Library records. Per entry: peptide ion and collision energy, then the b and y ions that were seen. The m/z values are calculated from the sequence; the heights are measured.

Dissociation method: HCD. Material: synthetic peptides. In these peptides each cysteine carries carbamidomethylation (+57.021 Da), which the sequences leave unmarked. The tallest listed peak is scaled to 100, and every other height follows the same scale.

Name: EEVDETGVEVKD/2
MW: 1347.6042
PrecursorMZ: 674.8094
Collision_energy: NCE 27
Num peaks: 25
134.045 3 y1
259.092 100 b2
262.140 92 y2
358.161 13 b3
361.208 36 y3
374.198 1 y7^2
438.719 1 y8^2
473.188 5 b4
490.251 51 y4
496.233 2 y9^2
545.767 12 y10^2
589.319 10 y5
602.230 5 b5
610.288 1 y11^2
646.341 61 y6
703.278 3 b6
747.388 64 y7
760.300 3 b7
859.368 6 b8
876.431 33 y8
988.411 6 b9
991.458 89 y9
1087.479 4 b10
1090.526 55 y10
1219.569 2 y11

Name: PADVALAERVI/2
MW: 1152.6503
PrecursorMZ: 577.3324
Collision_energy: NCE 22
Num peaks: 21
132.102 6 y1
169.097 29 b2
231.170 11 y2
284.124 51 b3
383.193 67 b4
387.271 15 y3
454.230 65 b5
462.251 37 b9^2
511.785 71 b10^2
516.314 32 y4
567.314 45 b6
587.351 84 y5
638.351 17 b7
700.435 80 y6
767.393 10 b8
771.472 100 y7
870.541 19 y8
923.495 10 b9
985.568 46 y9
1022.563 5 b10
1056.605 12 y10

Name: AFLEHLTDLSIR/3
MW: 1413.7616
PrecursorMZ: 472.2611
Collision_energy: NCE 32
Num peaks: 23
175.119 21 y1
188.121 1 y3^2
219.113 28 b2
244.663 1 y4^2
288.203 7 y2
299.653 1 b5^2
332.197 1 b3
375.235 32 y3
464.232 1 b8^2
477.772 100 y8^2
488.319 46 y4
542.293 18 y9^2
598.298 4 b5
598.835 40 y10^2
603.346 31 y5
672.370 18 y11^2
704.394 94 y6
711.382 2 b6
812.430 1 b7
817.478 66 y7
927.457 3 b8
954.537 16 y8
1083.579 4 y9

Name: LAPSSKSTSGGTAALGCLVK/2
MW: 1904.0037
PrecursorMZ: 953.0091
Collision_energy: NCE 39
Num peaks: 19
147.113 85 y1
185.128 46 b2
246.181 65 y2
359.265 32 y3
487.251 32 b11^2
519.296 51 y4
573.293 14 b13^2
576.317 100 y5
689.401 59 y6
725.390 20 y15^2
760.439 42 y7
831.476 19 y8
860.949 37 y18^2
989.545 21 y10
1046.566 43 y11
1133.598 33 y12
1216.617 21 b14
1234.646 37 y13
1321.678 60 y14

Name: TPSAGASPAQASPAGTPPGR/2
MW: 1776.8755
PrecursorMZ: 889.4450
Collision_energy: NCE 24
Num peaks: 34
199.108 5 b2
286.140 4 b3
329.193 7 y3
357.177 10 b4
414.198 5 b5
426.246 93 y4
485.235 22 b6
527.294 3 y5
572.267 42 b7
584.315 6 y6
603.815 12 y13^2
647.331 7 y14^2
669.320 3 b8
740.357 6 b9
746.879 8 y17^2
752.405 34 y8
790.395 16 y18^2
838.921 15 y19^2
839.437 34 y9
868.416 10 b10
910.474 23 y10
939.453 10 b11
1026.485 16 b12
1038.533 11 y11
1109.570 7 y12
1194.575 4 b14
1206.623 100 y13
1251.596 3 b15
1293.655 37 y14
1352.644 31 b16
1364.692 10 y15
1421.713 18 y16
1492.750 3 y17
1579.782 8 y18

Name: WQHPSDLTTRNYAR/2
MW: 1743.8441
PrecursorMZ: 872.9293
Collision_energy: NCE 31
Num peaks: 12
175.119 48 y1
315.145 6 b2
452.204 100 b3
497.775 18 y8^2
647.331 41 y11^2
715.860 92 y12^2
751.316 70 b6
779.890 9 y13^2
780.411 20 y6
994.543 78 y8
1293.655 30 y11
1570.740 8 b13

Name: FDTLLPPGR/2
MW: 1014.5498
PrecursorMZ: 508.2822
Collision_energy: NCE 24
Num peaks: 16
175.119 1 y1
213.627 1 y4^2
232.140 1 y2
263.103 9 b2
270.169 2 y5^2
329.193 2 y3
364.150 13 b3
377.235 2 y7^2
426.246 100 y4
477.234 10 b4
539.330 29 y5
590.318 9 b5
652.414 8 y6
687.371 1 b6
753.462 10 y7
868.489 3 y8

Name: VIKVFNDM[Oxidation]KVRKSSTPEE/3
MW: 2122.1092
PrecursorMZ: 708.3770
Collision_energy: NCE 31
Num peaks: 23
148.060 49 y1
213.160 31 b2
277.103 6 y2
341.255 14 b3
374.156 100 y3
440.323 32 b4
475.203 7 y4
546.299 1 b9^2
580.817 2 y10^2
587.392 3 b5
595.834 1 b10^2
711.848 4 y12^2
737.932 5 b12^2
768.870 19 y13^2
777.362 3 y7
816.461 6 b7
842.404 62 y14^2
875.488 16 b15^2
891.938 71 y15^2
933.464 4 y8
955.986 79 y16^2
1012.528 4 y17^2
1032.532 2 y9

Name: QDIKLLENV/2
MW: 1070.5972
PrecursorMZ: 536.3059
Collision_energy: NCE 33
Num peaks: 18
118.086 79 y1
232.129 100 y2
244.093 80 b2
356.224 14 b6^2
357.177 55 b3
361.172 10 y3
420.745 6 b7^2
474.256 7 y4
477.766 27 b8^2
485.272 14 b4
587.340 8 y5
598.356 50 b5
711.440 30 b6
715.435 37 y6
828.519 26 y7
840.483 30 b7
943.546 13 y8
954.525 13 b8

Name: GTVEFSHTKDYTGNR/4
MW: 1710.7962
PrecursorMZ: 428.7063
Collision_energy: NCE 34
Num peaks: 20
159.076 53 b2
175.119 66 y1
258.145 20 b3
289.162 7 y2
346.183 100 y3
364.512 10 y9^3
393.523 9 y10^3
427.212 8 y7^2
442.546 5 y11^3
447.231 82 y4
477.736 11 y8^2
546.265 40 y9^2
589.781 39 y10^2
610.294 63 y5
663.315 44 y11^2
712.328 7 b13^2
725.321 60 y6
727.837 39 y12^2
853.416 37 y7
954.464 52 y8

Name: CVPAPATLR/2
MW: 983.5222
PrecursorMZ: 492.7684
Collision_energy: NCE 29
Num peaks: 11
175.119 2 y1
260.106 14 b2
279.174 11 y5^2
314.692 1 y6^2
363.219 11 y7^2
389.251 1 y3
412.753 1 y8^2
460.288 1 y4
557.341 21 y5
628.378 4 y6
725.430 100 y7

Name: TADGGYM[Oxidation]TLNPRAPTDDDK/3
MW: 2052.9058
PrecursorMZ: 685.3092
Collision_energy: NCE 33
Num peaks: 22
147.113 58 y1
173.092 82 b2
262.140 100 y2
288.119 28 b3
377.167 26 y3
492.194 6 y4
507.746 22 y9^2
564.768 19 y10^2
621.310 23 y11^2
671.833 43 y12^2
690.294 19 y6
745.351 52 y13^2
761.331 11 y7
826.883 13 y14^2
855.394 17 y15^2
883.904 47 y16^2
941.418 49 y17^2
976.936 5 y18^2
1014.485 44 y9
1128.528 24 y10
1241.612 11 y11
1342.660 10 y12